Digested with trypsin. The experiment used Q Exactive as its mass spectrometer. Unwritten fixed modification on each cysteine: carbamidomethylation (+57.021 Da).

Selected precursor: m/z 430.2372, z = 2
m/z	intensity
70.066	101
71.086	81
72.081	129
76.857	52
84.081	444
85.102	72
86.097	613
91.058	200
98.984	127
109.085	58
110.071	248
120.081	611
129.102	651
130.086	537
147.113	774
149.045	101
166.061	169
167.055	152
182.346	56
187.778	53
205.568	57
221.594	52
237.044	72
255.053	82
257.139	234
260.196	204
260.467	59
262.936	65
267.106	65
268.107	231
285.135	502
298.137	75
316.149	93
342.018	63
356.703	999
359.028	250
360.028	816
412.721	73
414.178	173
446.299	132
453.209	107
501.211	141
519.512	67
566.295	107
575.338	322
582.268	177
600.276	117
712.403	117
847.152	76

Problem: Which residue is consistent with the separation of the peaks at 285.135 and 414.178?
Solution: The peaks are 129.043 apart, matching glutamate (E) with residue mass 129.043.

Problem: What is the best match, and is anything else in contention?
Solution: FHESVLK (confidence 99%)

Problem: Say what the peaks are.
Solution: {"y6++": 356.703, "y1": 147.113, "y1-H2O": 129.102, "imm(L/I)": 86.097, "imm(F)": 120.081, "y1-NH3": 130.086, "b2": 285.135, "imm(K-NH3)": 84.081, "y5": 575.338, "imm(H)": 110.071, "a2": 257.139, "y2": 260.196, "b5-H2O": 582.268, "b3": 414.178, "b4": 501.211, "y4": 446.299, "imm(V)": 72.081, "y6": 712.403, "b5": 600.276, "internal HESV": 453.209, "internal ESV": 316.149, "internal ESV-H2O": 298.137}

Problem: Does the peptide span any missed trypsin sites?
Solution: Zero.

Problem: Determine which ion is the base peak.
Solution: The peak at m/z 356.703 is the ion y6++, which here means the last 6 residues (HESVLK), charge 2+.

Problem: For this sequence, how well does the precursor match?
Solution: m/z calculated: 430.2373. Resulting error: -0.1 ppm.

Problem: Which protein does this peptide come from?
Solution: Ribosomal protein L7/L12 (ECC02_006777, A0A7J6Y0L3, Trypanosoma cruzi), residues 64 to 70 (other genes whose proteins hold it: 4).